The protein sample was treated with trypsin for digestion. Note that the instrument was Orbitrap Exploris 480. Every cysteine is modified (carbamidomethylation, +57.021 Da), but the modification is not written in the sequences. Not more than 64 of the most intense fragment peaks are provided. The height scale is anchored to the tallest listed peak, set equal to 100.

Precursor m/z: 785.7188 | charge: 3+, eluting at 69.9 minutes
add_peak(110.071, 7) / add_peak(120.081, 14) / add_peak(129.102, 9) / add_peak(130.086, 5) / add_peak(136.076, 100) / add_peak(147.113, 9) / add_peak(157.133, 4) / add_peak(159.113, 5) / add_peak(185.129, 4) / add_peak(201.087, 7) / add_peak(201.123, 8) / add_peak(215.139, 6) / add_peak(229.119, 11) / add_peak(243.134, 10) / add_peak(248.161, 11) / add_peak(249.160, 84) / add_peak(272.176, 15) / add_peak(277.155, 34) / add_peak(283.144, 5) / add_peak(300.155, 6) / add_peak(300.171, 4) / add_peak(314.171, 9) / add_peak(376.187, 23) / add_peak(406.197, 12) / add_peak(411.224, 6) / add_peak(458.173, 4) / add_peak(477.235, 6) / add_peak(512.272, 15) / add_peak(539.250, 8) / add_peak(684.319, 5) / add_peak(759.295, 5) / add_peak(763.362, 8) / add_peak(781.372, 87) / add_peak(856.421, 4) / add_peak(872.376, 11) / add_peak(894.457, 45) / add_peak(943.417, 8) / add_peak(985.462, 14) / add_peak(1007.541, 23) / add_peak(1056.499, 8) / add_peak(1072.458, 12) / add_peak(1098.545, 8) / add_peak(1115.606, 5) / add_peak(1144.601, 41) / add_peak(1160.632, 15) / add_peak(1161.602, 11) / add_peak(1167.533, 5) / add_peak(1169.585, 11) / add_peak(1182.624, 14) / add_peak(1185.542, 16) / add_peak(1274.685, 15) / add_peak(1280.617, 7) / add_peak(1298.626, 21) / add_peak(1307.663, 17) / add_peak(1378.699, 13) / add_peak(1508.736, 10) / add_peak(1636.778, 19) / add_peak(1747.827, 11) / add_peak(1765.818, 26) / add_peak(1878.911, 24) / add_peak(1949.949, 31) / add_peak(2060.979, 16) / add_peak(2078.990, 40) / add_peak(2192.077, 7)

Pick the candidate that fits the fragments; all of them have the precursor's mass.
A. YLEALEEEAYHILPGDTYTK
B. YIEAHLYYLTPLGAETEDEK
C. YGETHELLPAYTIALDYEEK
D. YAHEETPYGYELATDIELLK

Selected: A, YLEALEEEAYHILPGDTYTK. Matched ions (b and y): 20 for A, 8 for B, 3 for C and 2 for D.

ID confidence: 99%
Matched peaks: [(110.071, "imm(H)"), (129.102, "y1-H2O+"), (130.086, "y1-NH3+"), (136.076, "imm(Y)"), (147.113, "y1+"), (157.133, "int(AL-CO)"), (185.129, "int(AL)"), (201.087, "int(EA)"), (215.139, "int(LE-CO)"), (243.134, "int(LE)"), (248.161, "y2+"), (249.160, "a2+"), (277.155, "b2+"), (314.171, "int(LEA)"), (406.197, "b3+"), (411.224, "y3+"), (477.235, "b4+"), (512.272, "y4+"), (684.319, "y6+"), (763.362, "y7-H2O+"), (781.372, "y7+"), (894.457, "y8+"), (1007.541, "y9+"), (1144.601, "y10+"), (1307.663, "y11+"), (1378.699, "y12+"), (1636.778, "y14+"), (1747.827, "y15-H2O+"), (1765.818, "y15+"), (1878.911, "y16+"), (1949.949, "y17+"), (2060.979, "y18-H2O+"), (2078.990, "y18+"), (2192.077, "y19+")]